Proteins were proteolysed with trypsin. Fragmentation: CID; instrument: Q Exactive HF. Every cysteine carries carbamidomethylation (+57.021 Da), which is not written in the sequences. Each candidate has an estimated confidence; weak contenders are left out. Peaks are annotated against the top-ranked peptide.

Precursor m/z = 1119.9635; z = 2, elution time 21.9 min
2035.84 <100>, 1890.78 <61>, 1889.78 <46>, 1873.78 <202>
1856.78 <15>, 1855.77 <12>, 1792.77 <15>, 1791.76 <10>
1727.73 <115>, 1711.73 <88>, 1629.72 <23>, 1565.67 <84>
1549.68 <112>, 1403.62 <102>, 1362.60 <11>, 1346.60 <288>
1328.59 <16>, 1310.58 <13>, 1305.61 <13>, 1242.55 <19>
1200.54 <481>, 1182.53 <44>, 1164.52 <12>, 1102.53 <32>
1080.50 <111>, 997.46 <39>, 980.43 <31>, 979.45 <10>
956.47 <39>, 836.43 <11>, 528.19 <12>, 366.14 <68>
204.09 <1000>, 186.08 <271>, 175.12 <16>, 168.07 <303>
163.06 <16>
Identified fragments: no ion series assigned
Candidate: no peptide assigned
Observed mass: 2237.912 Da